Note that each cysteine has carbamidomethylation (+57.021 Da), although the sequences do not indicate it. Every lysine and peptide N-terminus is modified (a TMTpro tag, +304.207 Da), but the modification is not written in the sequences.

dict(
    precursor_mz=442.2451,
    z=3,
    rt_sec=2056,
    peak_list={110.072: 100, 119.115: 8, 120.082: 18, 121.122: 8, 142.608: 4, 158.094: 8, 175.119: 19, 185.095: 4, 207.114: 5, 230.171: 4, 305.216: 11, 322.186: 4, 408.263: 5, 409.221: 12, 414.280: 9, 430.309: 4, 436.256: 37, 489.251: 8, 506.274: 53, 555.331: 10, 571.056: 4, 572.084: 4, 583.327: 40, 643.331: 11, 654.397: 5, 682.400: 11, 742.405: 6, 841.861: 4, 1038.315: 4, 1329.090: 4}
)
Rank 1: MFVHPSFR, confident, 99%
Modified residues: only the fixed ones; Formula: C56[13C]7H94N14[15N]2O13S; Bond coverage: 7 of 7; Species: Mus musculus; Measured neutral mass: 1323.713 Da
Identified fragments: 175.119 -> y1, 322.186 -> y2, 409.221 -> y3, 506.274 -> y4, 643.331 -> y5, 742.405 -> y6, 436.256 -> b1, 583.327 -> b2, 682.400 -> b3, 158.094 -> y1-NH3, 489.251 -> y4-NH3, 408.263 -> a1, 555.331 -> a2, 654.397 -> a3, 110.072 -> imm H, 120.082 -> imm F, 305.216 -> intact tag

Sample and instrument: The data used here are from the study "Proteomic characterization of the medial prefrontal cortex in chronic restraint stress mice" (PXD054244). The sample analysed here came from Mus musculus. Digestion enzyme: trypsin. The experiment used Orbitrap Fusion Lumos as its mass spectrometer.